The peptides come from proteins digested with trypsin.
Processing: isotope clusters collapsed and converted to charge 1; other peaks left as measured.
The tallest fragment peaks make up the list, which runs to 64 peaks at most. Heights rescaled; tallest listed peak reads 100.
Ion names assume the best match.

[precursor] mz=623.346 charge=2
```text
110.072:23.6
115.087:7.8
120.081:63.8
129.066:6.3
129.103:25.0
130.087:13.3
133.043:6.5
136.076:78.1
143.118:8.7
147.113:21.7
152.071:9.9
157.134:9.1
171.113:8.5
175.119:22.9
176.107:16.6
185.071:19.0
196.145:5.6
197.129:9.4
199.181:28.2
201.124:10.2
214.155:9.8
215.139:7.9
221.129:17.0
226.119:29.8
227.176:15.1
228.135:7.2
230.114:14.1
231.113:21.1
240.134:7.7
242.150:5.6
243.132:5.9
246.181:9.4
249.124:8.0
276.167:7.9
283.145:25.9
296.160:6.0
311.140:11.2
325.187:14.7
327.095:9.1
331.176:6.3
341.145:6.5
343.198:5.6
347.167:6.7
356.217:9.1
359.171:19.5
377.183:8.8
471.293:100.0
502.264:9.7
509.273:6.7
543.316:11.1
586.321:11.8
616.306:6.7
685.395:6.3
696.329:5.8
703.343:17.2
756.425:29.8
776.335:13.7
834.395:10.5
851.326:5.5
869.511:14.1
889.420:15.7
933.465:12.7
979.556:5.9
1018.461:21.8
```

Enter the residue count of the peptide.
Peptide length = 11 residues.

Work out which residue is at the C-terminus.
Lysine [K].

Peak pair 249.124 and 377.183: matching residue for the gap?
The residue matching the gap of 128.059 is glutamine (Q), residue mass 128.059.

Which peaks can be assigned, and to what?
120.081 -> Imm-F | 129.103 -> y1-H2O | 130.087 -> y1-NH3 | 147.113 -> y1 | 221.129 -> a2 | 231.113 -> b2-H2O | 246.181 -> y2 | 249.124 -> b2 | 325.187 -> int PQV | 341.145 -> int DPQ | 343.198 -> y6^2 | 359.171 -> b3-H2O | 377.183 -> b3 | 471.293 -> y4 | 586.321 -> y5 | 685.395 -> y6 | 756.425 -> y7 | 869.511 -> y8 | 979.556 -> y9-H2O

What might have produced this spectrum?
FTQIAVDPQVK
Confidence: 0.99

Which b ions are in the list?
b2 and b3.

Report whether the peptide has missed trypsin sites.
Count: 0.